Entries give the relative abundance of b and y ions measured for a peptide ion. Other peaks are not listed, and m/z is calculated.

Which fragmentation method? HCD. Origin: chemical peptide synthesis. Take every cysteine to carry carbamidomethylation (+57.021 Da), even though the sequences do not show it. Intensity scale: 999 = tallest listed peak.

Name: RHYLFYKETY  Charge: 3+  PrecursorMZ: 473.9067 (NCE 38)
147.587	180	b2 2+
182.081	360	y1
229.119	230	b3 2+
285.661	50	b4 2+
294.167	999	b2
359.195	70	b5 2+
457.231	869	b3
540.266	180	y4
569.296	70	b8 2+
570.315	350	b4
703.330	80	y5
717.383	230	b5
850.398	30	y6
880.446	120	b6

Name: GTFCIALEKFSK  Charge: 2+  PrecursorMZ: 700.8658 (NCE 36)
147.113	170	y1
159.076	150	b2
234.145	300	y2
306.145	90	b3
381.213	450	y3
411.740	20	y7 2+
466.175	90	b4
509.308	500	y4
548.297	90	y9 2+
621.831	40	y10 2+
638.351	330	y5
650.297	20	b6
751.435	350	y6
822.472	999	y7
935.556	450	y8
1095.587	260	y9
1167.587	20	b10
1242.655	50	y10

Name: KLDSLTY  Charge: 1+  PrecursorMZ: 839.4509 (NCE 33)
182.081	80	y1
242.186	240	b2
283.129	529	y2
357.213	999	b3
444.245	390	b4
557.329	949	b5
658.377	579	b6

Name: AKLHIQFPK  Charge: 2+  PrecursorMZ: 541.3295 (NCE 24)
147.113	90	y1
200.139	490	b2
244.166	500	y2
313.223	220	b3
391.234	240	y3
441.763	579	y7 2+
450.282	220	b4
468.277	120	b8 2+
505.811	290	y8 2+
519.293	250	y4
563.366	190	b5
632.377	390	y5
691.425	140	b6
769.436	809	y6
838.493	390	b7
882.520	999	y7

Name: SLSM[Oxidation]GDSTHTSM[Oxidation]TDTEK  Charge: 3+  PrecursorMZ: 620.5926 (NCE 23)
201.123	280	b2
288.155	50	b3
377.203	30	y3
435.191	10	b4
533.229	20	y9 2+
627.269	30	y11 2+
684.783	20	y12 2+
713.294	230	y13 2+
786.811	140	y14 2+
827.345	10	y7
830.327	999	y15 2+
928.393	20	y8

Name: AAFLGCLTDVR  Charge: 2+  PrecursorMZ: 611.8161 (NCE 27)
143.081	60	b2
175.119	40	y1
274.187	230	y2
290.150	609	b3
382.192	20	y6 2+
389.214	60	y3
403.234	70	b4
460.255	30	b5
467.245	80	y8 2+
490.262	110	y4
540.779	160	y9 2+
576.298	20	y10 2+
603.346	110	y5
620.286	20	b6
733.370	10	b7
763.377	170	y6
820.398	999	y7
933.482	280	y8
1080.551	60	y9

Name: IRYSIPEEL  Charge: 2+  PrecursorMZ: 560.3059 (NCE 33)
132.102	250	y1
261.145	60	y2
270.192	30	b2
365.716	50	b6 2+
390.187	20	y3
433.256	10	b3
487.240	280	y4
520.288	220	b4
633.372	999	b5
730.425	10	b6
859.467	669	b7
988.510	330	b8

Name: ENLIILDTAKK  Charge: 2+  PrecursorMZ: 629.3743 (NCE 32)
147.113	50	y1
244.093	579	b2
275.208	90	y2
346.245	50	y3
357.177	519	b3
394.747	20	y7 2+
447.293	160	y4
451.289	30	y8 2+
470.261	110	b4
507.832	30	y9 2+
562.320	190	y5
564.853	20	y10 2+
583.345	20	b5
675.404	480	y6
788.488	999	y7
901.572	450	y8
1014.656	140	y9

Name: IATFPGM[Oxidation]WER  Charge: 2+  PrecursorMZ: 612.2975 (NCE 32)
175.119	100	y1
185.128	310	b2
286.176	230	b3
304.162	20	y2
396.179	539	y6 2+
433.245	20	b4
469.713	80	y7 2+
490.241	30	y3
694.298	130	y5
791.350	999	y6
938.419	120	y7
1039.467	190	y8
1110.504	120	y9

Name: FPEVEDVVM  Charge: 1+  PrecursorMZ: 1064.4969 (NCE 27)
245.128	120	b2
249.127	20	y2
374.171	330	b3
463.222	20	y4
473.239	330	b4
602.282	330	b5
691.333	20	y6
717.309	959	b6
816.377	999	b7
915.446	509	b8
917.428	50	y8

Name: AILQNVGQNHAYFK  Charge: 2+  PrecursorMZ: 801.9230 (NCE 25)
147.113	100	y1
185.128	270	b2
294.181	230	y2
298.213	150	b3
426.271	80	b4
457.245	160	y3
528.282	130	y4
540.314	110	b5
589.291	100	y10 2+
639.382	150	b6
653.320	270	y11 2+
655.336	30	b12 2+
665.341	90	y5
696.404	20	b7
709.862	999	y12 2+
728.870	20	b13 2+
766.404	80	y13 2+
779.383	120	y6
824.462	10	b8
907.442	90	y7
938.505	20	b9
964.464	859	y8
1063.532	270	y9
1075.564	70	b10
1146.601	110	b11
1177.575	470	y10
1305.633	180	y11
1309.665	150	b12
1418.718	100	y12
1456.733	80	b13

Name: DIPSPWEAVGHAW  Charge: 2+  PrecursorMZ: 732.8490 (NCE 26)
205.097	10	y1
229.118	50	b2
276.134	20	y2
326.171	10	b3
413.193	30	y3
470.215	60	y4
526.751	420	y9 2+
569.283	30	y5
570.267	50	y10 2+
618.793	999	y11 2+
640.320	40	y6
769.363	30	y7
955.442	20	y8
1052.495	130	y9
1139.527	30	y10
1236.580	80	y11